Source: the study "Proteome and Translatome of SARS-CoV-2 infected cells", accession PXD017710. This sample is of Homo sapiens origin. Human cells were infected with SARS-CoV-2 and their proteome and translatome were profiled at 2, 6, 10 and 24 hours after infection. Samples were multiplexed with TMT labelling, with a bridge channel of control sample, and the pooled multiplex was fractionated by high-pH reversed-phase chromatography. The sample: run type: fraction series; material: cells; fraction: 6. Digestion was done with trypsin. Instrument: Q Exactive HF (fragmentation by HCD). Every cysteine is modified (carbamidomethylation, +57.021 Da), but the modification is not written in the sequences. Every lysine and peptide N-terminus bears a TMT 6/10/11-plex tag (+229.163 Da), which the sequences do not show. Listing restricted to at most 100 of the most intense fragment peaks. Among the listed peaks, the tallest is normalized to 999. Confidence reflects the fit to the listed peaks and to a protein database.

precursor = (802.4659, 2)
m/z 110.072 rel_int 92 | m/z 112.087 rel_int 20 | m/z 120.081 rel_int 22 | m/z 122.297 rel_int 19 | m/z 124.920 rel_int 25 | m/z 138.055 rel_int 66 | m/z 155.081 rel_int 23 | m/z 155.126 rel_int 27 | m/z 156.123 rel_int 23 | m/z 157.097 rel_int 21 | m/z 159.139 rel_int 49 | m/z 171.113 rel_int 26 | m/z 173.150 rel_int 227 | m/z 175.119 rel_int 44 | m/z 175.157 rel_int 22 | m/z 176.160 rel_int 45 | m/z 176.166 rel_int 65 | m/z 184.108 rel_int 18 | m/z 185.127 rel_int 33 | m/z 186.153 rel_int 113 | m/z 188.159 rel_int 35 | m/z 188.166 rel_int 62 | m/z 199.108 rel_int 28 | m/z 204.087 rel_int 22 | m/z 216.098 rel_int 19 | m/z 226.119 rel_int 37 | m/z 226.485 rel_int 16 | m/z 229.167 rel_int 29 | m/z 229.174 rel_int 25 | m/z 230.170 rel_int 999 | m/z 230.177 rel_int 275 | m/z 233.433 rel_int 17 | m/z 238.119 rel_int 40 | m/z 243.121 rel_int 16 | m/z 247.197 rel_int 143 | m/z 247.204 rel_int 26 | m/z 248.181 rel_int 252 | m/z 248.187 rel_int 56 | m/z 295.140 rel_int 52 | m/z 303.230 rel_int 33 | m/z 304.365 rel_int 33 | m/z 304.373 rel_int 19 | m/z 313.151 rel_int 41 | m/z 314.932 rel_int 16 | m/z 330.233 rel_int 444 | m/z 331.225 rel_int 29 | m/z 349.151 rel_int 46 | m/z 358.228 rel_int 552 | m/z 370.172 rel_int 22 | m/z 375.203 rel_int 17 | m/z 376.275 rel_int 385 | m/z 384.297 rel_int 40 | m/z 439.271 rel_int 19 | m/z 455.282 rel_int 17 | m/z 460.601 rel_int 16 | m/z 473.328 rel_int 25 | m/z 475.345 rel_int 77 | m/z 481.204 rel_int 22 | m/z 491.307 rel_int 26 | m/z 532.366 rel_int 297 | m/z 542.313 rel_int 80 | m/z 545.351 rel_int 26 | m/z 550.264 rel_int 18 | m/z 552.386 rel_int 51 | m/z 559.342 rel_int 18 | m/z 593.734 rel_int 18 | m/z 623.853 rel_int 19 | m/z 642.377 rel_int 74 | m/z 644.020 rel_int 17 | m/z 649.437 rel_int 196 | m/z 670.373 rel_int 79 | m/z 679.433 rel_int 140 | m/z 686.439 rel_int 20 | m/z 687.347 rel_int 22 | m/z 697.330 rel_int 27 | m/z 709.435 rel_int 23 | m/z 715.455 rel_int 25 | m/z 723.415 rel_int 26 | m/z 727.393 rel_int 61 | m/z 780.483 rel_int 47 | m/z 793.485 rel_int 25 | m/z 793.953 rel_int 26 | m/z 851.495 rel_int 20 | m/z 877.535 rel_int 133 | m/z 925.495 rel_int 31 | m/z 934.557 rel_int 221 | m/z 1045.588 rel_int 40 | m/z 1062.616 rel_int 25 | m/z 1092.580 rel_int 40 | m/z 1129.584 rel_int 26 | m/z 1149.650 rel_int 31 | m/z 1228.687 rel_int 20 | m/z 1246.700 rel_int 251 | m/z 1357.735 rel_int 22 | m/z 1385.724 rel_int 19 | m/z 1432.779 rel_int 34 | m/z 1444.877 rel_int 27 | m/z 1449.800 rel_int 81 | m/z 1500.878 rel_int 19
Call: QPSQGPTFGVK
How sure: almost certain, 99%
Modified residues: only the fixed ones
Formula: C67[13C]8H120N16[15N]2O20
Theoretical neutral mass: 1602.9135 Da
Error: +2.3 ppm
Bonds covered: 10 of 10
Source protein: Monofunctional C1-tetrahydrofolate synthase, mitochondrial (MTHFD1L, Q6UB35)
Organism: Homo sapiens
Precursor neutral mass: 1602.917 Da
Order not fixed by the main ion series: none
Fragment annotation:
y1	376.275
y2	475.345
y3	532.366
y4	679.433
y5	780.483
y6	877.535
y6(2+)	439.271
y7	934.557
y8	1062.616
y9	1149.650
y10	1246.700
y10(2+)	623.853
b1	358.228
b2	455.282
b3	542.313
b4	670.373
b5	727.393
b7	925.495
b9	1129.584
y8-NH3	1045.588
y10-H2O	1228.687
a1	330.233
a4	642.377
prec-NH3(2+)	793.953
GP internal	155.081
GV internal	157.097
PT-CO internal	171.113
PT internal	199.108
SQ internal	216.098
PSQ-H2O internal	295.140
PSQ internal	313.151
PSQG internal	370.172
Imm-F	120.081
intact tag	230.170